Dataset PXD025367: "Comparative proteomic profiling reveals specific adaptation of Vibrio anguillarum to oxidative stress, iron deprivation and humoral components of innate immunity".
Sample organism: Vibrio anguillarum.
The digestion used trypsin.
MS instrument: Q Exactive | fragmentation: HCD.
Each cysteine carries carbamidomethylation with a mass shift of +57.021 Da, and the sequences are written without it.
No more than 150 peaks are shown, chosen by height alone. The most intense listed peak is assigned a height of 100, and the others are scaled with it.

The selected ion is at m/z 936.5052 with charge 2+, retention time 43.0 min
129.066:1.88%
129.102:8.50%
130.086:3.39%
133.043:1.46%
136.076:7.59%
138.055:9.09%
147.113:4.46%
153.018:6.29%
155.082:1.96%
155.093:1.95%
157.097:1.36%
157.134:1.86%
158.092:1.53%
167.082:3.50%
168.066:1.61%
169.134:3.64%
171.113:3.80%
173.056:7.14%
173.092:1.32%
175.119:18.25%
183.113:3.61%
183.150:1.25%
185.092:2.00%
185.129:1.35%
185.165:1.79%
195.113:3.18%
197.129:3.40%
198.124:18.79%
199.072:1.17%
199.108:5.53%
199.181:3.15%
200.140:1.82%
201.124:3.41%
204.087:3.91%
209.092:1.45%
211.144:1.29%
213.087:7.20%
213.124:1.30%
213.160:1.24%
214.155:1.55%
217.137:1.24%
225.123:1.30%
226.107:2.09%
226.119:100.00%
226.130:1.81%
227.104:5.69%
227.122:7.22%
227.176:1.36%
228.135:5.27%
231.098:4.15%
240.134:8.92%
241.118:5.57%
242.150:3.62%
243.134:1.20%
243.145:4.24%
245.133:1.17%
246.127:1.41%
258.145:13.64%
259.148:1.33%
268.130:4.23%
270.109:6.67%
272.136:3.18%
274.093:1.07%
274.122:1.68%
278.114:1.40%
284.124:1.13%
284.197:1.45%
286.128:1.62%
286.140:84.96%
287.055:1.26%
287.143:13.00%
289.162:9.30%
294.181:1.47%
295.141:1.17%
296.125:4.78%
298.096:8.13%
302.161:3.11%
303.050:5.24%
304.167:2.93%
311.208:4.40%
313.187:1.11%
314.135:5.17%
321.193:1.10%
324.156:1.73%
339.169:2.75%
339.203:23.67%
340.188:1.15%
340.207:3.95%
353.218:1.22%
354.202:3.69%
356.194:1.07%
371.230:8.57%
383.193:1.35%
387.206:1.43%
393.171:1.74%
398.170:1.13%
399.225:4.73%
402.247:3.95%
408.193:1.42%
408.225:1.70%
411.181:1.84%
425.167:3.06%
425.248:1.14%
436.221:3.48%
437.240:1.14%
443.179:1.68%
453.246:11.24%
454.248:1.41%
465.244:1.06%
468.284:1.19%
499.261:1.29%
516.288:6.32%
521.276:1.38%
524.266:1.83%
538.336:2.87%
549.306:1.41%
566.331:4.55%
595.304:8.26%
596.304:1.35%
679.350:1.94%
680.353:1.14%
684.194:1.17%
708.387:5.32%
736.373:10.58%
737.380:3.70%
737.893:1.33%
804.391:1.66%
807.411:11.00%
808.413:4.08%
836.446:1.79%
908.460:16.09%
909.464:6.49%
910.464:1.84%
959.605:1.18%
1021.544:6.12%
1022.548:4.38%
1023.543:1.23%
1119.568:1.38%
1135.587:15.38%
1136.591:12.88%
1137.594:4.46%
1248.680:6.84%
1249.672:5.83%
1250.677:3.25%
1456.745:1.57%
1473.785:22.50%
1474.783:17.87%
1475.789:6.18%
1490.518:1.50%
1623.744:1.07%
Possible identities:
- GDLLPQINLTAGYNINR - 99%
Formula: C82H134N24O26; Theoretical neutral mass: 1870.9901 Da; Explained intensity: 50%; Protein match: Outer membrane protein TolC (tolC, A0AAW4AV72); Residues: 58-74; Taxon: Vibrio anguillarum; Precursor neutral mass: 1870.996 Da; Stretches of unproven order: G1-D2, P5-Q6
What each peak is: immonium Y at 136.076; y1-NH3 at 158.092; b2 at 173.056; y1 at 175.119; a3 at 258.145; a3+i at 259.148; b3-H2O at 268.130; y2-NH3 at 272.136; b3 at 286.140; b3+i at 287.143; y2 at 289.162; internal LPQ at 339.203; internal LPQ+i at 340.207; internal QIN at 356.194; a4 at 371.230; b4 at 399.225; y3 at 402.247; internal PQIN at 453.246; internal PQIN+i at 454.248; y4-NH3 at 499.261; y4 at 516.288; internal PQINL at 566.331; y5 at 679.350; y5+i at 680.353; y6 at 736.373; y6+i at 737.380; y7 at 807.411; y7+i at 808.413; y8 at 908.460; y8+i at 909.464; y8+2i at 910.464; y9 at 1021.544; y9+i at 1022.548; y9+2i at 1023.543; y10 at 1135.587; y10+i at 1136.591; y10+2i at 1137.594; y11 at 1248.680; y11+i at 1249.672; y11+2i at 1250.677; y13-NH3 at 1456.745; y13 at 1473.785; y13+i at 1474.783; y13+2i at 1475.789